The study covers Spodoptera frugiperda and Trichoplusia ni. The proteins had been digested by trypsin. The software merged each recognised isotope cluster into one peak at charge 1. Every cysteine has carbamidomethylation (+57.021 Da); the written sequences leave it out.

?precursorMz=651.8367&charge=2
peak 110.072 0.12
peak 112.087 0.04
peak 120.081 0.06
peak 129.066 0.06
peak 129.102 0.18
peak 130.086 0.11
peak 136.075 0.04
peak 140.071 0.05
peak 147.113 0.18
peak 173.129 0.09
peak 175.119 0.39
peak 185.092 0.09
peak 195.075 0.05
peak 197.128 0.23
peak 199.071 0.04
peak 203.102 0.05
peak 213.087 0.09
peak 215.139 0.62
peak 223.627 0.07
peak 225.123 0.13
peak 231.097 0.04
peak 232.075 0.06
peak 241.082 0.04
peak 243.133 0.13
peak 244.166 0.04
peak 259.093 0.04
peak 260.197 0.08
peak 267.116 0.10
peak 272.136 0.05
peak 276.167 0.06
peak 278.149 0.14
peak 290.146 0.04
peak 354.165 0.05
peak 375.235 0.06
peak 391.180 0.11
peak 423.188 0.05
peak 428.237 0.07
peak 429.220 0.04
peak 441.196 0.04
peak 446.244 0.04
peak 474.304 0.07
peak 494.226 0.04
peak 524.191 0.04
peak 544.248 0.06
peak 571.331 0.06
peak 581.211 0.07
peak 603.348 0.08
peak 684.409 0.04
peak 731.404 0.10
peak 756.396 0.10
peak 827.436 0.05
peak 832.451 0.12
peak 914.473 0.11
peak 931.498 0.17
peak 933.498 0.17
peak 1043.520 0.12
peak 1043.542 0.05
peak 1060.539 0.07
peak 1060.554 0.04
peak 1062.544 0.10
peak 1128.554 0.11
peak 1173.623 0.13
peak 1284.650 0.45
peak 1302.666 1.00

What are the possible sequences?
EIESALVDRDR, 0.99

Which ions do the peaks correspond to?
112.087 is immonium R-17, 175.119 is y1, 215.139 is a2, 225.123 is b2-18, 243.133 is b2, 272.136 is y2-18, 290.146 is y2, 354.165 is b3-18, 428.237 is y3-18, 429.220 is y3-17, 441.196 is b4-18, 446.244 is y3, 544.248 is y4-17, 756.396 is y6-17, 827.436 is y7-17, 914.473 is y8-17, 931.498 is y8, 1043.520 is y9-17, 1060.539 is y9, 1128.554 is b10, 1173.623 is y10, 1302.666 is p